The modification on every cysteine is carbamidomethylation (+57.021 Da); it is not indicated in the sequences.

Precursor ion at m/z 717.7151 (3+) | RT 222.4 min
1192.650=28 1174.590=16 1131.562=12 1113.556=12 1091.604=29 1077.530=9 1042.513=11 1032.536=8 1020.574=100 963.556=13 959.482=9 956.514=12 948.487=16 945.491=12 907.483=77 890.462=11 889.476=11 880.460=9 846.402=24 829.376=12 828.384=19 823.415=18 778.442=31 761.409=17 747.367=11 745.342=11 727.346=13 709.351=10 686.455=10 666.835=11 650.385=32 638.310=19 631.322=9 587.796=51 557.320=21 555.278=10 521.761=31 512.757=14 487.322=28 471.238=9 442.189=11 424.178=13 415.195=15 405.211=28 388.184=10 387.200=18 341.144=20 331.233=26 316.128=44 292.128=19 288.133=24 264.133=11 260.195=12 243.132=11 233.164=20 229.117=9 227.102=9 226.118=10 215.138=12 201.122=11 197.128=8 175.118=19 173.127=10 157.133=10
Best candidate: QYLPQDTLTAIEQYGVAIK (very strong, 99%)
Modified residues: none
Chemical formula: C98H155N23O31
Bond coverage: 14 of 18
Neutral mass: 2150.123 Da
Peptide ends: one end was not made by the enzyme
Order not shown by the fragments: Q1-Y2, P4-Q5, G15-V16, I18-K19
Peak assignments:
197.128 → int TL-H2O
215.138 → int TL
226.118 → int PQ
243.132 → int IE
260.195 → y2
264.133 → a2
292.128 → b2
331.233 → y3
341.144 → int PQD
387.200 → b3-H2O
388.184 → b3-NH3
405.211 → b3
442.189 → int PQDT
487.322 → y5
555.278 → int PQDTL
650.385 → y6
745.342 → b6
761.409 → y14++
778.442 → y7
828.384 → b7-H2O
829.376 → b7-NH3
846.402 → b7
889.476 → y8-H2O
890.462 → y8-NH3
907.483 → y8
959.482 → b8
1020.574 → y9
1042.513 → b9-H2O
1091.604 → y10
1113.556 → b10-H2O
1131.562 → b10
1192.650 → y11

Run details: Cleavage enzyme: trypsin. Spectra were recorded on Q Exactive using HCD fragmentation.